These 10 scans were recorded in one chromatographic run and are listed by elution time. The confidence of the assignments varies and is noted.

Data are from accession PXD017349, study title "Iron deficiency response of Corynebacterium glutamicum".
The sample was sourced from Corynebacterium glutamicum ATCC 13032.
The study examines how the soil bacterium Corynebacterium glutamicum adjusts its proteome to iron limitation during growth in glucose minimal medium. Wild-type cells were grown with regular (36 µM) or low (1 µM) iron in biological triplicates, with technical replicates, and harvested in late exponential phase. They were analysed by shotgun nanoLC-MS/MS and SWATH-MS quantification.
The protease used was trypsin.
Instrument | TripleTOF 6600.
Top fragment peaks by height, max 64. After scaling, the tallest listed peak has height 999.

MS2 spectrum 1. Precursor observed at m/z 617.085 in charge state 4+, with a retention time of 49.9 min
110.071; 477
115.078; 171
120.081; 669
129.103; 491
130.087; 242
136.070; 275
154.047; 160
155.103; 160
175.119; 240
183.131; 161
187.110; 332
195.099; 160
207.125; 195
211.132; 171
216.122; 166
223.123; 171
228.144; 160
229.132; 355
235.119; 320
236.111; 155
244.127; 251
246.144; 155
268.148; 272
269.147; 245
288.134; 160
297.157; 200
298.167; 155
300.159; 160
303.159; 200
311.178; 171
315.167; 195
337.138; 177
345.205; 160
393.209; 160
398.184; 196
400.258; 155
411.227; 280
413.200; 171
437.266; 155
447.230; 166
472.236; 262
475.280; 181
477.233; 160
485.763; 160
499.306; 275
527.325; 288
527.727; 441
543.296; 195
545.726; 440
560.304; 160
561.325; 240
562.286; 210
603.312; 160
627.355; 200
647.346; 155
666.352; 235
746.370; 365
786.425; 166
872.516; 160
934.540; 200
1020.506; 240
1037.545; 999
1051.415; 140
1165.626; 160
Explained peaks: 175.119 (y1 +R), 666.352 (y6), 1037.545 (y9 +PHH), 1165.626 (y10 +K), 315.167 (b3 +KAD), 527.325 (b5 +LV), 228.144 (y2-H2O), 229.132 (y2-NH3), 393.209 (y7-H2O++), 1020.506 (y9-NH3), 297.157 (b3-H2O), 411.227 (b4-NH3), 110.071 (imm(H)), 120.081 (imm(F))
Best match: KADLVFDTPITVKPHHTVGYAR
Probability correct: 0.90
Modifications: none
Protein match: GMP reductase (guaB1, Q8NM99)
Location: 91-112
Taxon: Corynebacterium glutamicum

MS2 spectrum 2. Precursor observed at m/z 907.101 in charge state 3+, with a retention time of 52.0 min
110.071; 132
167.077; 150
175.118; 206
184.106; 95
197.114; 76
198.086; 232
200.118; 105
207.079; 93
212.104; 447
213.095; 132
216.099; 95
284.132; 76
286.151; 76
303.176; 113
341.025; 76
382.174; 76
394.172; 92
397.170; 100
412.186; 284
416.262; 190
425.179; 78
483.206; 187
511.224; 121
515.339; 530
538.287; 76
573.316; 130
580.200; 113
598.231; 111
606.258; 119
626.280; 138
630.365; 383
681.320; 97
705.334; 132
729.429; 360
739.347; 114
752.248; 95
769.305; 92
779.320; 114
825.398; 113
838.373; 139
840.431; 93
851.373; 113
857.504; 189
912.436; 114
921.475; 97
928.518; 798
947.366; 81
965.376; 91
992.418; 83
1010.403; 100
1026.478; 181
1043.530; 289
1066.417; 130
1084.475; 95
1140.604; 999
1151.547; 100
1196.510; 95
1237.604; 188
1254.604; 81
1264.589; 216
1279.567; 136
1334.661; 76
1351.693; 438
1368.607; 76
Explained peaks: 175.118 (y1 +R), 303.176 (y2 +Q), 416.262 (y3 +L), 515.339 (y4 +V), 630.365 (y5 +D), 729.429 (y6 +V), 928.518 (y8 +AQ), 1043.530 (y9 +D), 1140.604 (y10 +P), 1351.693 (y12 +PN), 216.099 (b3 +GSA), 1196.510 (b13), 1368.607 (b15 +TA), 286.151 (y2-NH3), 200.118 (y3-NH3++), 1237.604 (y11-NH3), 1334.661 (y12-NH3), 198.086 (b3-H2O), 412.186 (b5-NH3), 1066.417 (b12-NH3), 1279.567 (b14-H2O), 1264.589 (b26-NH3++), 184.106 (internal PN-CO), 212.104 (internal PN), 626.280 (internal PDAQVD), 110.071 (imm(H))
Best match: GSAVNSDGHSNGLTAPNPDAQVDVLQR
Probability correct: 0.90
Modifications: none
Protein match: Polyketide synthase modules and related proteins (Cgl2871, Q8NLR7)
Location: 370-396
Taxon: Corynebacterium glutamicum

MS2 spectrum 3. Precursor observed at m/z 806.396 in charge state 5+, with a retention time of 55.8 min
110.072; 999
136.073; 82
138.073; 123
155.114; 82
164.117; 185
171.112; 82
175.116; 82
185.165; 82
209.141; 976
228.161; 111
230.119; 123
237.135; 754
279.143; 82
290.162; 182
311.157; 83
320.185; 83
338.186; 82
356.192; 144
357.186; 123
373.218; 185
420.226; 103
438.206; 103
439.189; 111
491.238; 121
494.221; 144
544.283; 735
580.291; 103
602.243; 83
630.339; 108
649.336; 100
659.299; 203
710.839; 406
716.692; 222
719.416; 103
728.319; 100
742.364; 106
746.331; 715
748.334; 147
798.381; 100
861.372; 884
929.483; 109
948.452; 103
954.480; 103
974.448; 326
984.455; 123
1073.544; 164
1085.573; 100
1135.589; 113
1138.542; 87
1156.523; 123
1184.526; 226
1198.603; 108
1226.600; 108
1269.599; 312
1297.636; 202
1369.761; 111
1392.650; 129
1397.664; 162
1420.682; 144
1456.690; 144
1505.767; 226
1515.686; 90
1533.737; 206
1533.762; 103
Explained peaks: 175.116 (y1 +R), 373.218 (y3 +PT), 544.283 (y5 +GN), 659.299 (y6 +D), 746.331 (y7 +S), 861.372 (y8 +D), 974.448 (y9 +I), 1198.603 (y22++), 1297.636 (y38+++), 237.135 (b2 +HV), 580.291 (b6), 1420.682 (b15), 710.839 (b15++), 1533.737 (b16 +I), 356.192 (y3-NH3), 728.319 (y7-H2O), 290.162 (b3-H2O), 491.238 (b5-H2O), 209.141 (a2), 171.112 (internal VA), 438.206 (internal HVSN), 110.072 (imm(H))
Best match: HVANSAPERGAESGGIVTQEAPIHVSNVM[+15.9949]VIDSDGNPTR
Probability correct: 0.90
Modifications: oxidation on M29
Protein match: Large ribosomal subunit protein uL24 (rplX, Q8NSZ3)
Location: 44-82
Taxon: Corynebacterium glutamicum

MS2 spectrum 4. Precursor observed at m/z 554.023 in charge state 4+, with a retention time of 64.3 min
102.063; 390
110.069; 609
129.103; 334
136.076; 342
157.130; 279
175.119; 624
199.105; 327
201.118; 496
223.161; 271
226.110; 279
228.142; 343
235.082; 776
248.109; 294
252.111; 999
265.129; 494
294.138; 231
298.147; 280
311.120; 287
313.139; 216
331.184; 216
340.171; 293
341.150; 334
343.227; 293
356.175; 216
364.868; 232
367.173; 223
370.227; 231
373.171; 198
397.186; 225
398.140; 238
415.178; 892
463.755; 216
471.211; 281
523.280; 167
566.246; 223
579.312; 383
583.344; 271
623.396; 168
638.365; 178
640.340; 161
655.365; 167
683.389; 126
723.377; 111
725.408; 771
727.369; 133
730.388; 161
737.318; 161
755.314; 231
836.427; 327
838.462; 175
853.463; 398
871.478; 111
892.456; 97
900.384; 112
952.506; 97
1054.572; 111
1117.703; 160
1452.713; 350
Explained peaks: 175.119 (y1 +R), 725.408 (y7), 853.463 (y8 +Q), 252.111 (b2 +NH), 415.178 (b3 +Y), 755.314 (b6 +PQD), 836.427 (y8-NH3), 235.082 (b2-NH3), 398.140 (b3-NH3), 367.173 (internal ASAH), 110.069 (imm(H)), 136.076 (imm(Y))
Best match: NHYPQDIEYTVQAASAHIR
Probability correct: 0.90
Modifications: none
Protein match: Acyl-CoA synthetases (AMP-forming)/AMP-acid ligases II (Cgl2872, Q8NLR6)
Location: 493-511
Taxon: Corynebacterium glutamicum

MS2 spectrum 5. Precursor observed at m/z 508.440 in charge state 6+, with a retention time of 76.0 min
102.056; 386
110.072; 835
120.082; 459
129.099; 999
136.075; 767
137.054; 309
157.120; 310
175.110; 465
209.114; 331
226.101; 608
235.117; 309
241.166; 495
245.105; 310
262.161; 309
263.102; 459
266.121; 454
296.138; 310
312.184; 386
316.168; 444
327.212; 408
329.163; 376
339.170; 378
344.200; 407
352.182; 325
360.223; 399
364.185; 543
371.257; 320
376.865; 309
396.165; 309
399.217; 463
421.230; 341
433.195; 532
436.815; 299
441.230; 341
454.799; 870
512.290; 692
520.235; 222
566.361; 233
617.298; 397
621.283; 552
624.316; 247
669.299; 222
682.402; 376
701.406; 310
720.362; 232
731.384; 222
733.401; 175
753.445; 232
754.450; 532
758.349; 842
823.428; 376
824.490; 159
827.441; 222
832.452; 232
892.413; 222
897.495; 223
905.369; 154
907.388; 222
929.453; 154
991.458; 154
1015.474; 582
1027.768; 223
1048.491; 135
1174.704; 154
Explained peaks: 399.217 (y3 +HSR), 512.290 (y4 +I), 682.402 (y6 +GL), 753.445 (y7 +A), 897.495 (y17-NH3++), 701.406 (b6-H2O), 102.056 (imm(E)), 110.072 (imm(H)), 136.075 (imm(Y))
Best match: TNKYLVEGSENELTTKTAAELAGLIHSR
Probability correct: 0.60

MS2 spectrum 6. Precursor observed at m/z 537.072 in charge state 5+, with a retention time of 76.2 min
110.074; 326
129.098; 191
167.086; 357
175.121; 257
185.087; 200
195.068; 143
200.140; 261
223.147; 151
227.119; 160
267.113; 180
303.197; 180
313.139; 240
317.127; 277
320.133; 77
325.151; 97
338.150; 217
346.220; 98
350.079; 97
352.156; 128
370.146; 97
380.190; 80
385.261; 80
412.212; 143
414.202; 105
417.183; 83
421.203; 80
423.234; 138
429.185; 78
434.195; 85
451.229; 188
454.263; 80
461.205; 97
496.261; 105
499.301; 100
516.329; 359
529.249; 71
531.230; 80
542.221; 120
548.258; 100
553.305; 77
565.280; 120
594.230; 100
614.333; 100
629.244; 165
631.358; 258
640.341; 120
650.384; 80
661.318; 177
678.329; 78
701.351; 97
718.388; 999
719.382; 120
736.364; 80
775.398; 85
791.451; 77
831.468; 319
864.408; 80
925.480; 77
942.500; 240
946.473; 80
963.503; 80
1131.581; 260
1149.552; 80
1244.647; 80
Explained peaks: 175.121 (y1 +R), 516.329 (y4 +NVK), 631.358 (y5 +D), 718.388 (y6 +S), 831.468 (y7 +L), 1131.581 (y10 +GDQ), 1244.647 (y11 +L), 385.261 (y3-NH3), 499.301 (y4-NH3), 614.333 (y5-NH3), 701.351 (y6-NH3), 942.500 (y8-NH3), 629.244 (b6-H2O), 317.127 (internal MGQ), 338.150 (internal AEH), 414.202 (internal LGDQ), 451.229 (internal LAEH), 110.074 (imm(H))
Best match: EMGQNSINLAEHLLGDQLSDNVKR
Probability correct: 0.90
Modifications: none
Protein match: ATP synthase subunit b (atpF, Q79VG9)
Location: 146-169
Taxon: Corynebacterium glutamicum

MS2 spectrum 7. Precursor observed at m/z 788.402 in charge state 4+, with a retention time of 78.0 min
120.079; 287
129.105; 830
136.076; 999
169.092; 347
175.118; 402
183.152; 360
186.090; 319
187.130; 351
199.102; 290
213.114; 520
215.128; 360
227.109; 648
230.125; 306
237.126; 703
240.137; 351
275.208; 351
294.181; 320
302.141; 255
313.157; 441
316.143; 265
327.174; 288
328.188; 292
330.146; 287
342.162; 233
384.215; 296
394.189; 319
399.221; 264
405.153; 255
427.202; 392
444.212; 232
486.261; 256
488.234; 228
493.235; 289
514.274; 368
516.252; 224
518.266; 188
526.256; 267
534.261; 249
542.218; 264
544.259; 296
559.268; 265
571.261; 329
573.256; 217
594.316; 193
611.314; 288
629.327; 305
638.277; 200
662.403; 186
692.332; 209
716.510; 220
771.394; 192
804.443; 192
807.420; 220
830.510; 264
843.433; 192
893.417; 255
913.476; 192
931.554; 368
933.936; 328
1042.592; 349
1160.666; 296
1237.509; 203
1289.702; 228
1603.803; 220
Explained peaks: 275.208 (y2 +KK), 830.510 (y7), 931.554 (y8 +T), 1160.666 (y10 +TQ), 1289.702 (y11 +E), 1603.803 (y14 +GQE), 526.256 (b6), 1042.592 (y9-NH3), 240.137 (b3-H2O), 638.277 (b7-NH3), 328.188 (internal VDL), 444.212 (internal QTDV), 120.079 (imm(F)), 136.076 (imm(Y))
Best match: ASVGNPEFTGPITYIGQEETQTDVDLLKK
Probability correct: 0.90
Modifications: none
Protein match: Methionine synthase II (Cobalamin-independent) (Cgl2129, Q8NNQ9)
Location: 140-168
Taxon: Corynebacterium glutamicum

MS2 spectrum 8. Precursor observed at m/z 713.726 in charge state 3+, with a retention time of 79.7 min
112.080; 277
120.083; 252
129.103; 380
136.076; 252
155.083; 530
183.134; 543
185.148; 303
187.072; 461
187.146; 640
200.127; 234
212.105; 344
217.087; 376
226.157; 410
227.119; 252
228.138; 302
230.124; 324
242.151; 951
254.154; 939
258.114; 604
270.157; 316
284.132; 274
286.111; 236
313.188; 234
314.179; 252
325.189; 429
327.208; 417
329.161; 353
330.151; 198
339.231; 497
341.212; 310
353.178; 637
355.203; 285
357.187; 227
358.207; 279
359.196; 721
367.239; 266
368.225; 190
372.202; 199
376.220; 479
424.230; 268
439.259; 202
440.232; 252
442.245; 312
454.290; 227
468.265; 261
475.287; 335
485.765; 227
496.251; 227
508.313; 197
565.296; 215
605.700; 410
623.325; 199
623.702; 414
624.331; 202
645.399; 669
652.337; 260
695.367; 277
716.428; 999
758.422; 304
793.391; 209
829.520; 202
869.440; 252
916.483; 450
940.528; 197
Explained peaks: 376.220 (y3 +QTK), 475.287 (y4 +V), 645.399 (y6 +GL), 716.428 (y7 +A), 829.520 (y8 +L), 187.072 (b2 +EG), 695.367 (b8), 129.103 (y1-H2O), 358.207 (y3-H2O), 359.196 (y3-NH3), 940.528 (y9-NH3), 353.178 (b4-H2O), 242.151 (internal GAL), 313.188 (internal AQL), 325.189 (internal APGV)
Best match: EGALAPGVISESAQLAGLVQTK
Probability correct: 0.90
Modifications: none
Protein match: DUF3052 domain-containing protein (Cgl2246, Q8NNF8)
Location: 102-123
Taxon: Corynebacterium glutamicum

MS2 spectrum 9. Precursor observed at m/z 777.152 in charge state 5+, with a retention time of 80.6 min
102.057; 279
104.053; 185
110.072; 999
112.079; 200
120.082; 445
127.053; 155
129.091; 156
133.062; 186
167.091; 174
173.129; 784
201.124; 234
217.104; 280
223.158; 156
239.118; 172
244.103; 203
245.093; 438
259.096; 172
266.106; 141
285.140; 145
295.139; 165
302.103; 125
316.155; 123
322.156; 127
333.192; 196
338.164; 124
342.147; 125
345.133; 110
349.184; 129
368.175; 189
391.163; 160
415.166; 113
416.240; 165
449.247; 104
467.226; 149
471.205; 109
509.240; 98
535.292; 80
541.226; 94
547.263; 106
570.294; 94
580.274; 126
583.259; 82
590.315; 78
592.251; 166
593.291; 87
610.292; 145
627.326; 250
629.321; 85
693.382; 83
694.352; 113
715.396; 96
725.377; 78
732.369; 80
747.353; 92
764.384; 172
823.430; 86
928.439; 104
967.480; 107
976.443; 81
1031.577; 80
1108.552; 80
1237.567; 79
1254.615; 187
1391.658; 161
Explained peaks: 333.192 (y3 +ASR), 627.326 (y5 +FF), 764.384 (y6 +H), 1391.658 (y12), 201.124 (b2 +SL), 610.292 (y5-NH3), 747.353 (y6-NH3), 1237.567 (y11-NH3), 173.129 (a2), 391.163 (internal FDQ), 467.226 (internal LDTH), 102.057 (imm(E)), 104.053 (imm(M)), 110.072 (imm(H)), 120.082 (imm(F))
Best match: SLMGDEEFDQMLDTHLLSAEDLHSSNTTHFFASR
Probability correct: 0.60

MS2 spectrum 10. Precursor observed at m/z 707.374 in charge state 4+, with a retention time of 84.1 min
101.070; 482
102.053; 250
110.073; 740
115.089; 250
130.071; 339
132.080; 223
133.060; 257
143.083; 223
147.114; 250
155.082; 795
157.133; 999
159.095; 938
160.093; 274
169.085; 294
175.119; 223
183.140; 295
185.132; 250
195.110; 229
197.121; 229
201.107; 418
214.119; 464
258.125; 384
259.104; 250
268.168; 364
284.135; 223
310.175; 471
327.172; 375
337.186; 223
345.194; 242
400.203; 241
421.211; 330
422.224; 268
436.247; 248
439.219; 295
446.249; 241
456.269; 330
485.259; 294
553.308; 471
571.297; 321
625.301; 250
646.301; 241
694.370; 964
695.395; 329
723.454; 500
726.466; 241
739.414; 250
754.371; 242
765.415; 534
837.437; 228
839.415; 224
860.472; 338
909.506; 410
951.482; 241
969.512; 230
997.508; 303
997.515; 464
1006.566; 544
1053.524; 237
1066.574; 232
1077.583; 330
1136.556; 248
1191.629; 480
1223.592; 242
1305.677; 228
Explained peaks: 147.114 (y1 +K), 310.175 (y2 +Y), 439.219 (y3 +E), 694.370 (y6 +AAL), 765.415 (y7 +A), 951.482 (y8 +W), 421.211 (y3-H2O), 157.133 (a2), 214.119 (internal AAA), 101.070 (imm(Q)), 102.053 (imm(E)), 159.095 (imm(W))
Best match: AIPGLSVLRPADANETAQAWAAALEYK
Probability correct: 0.60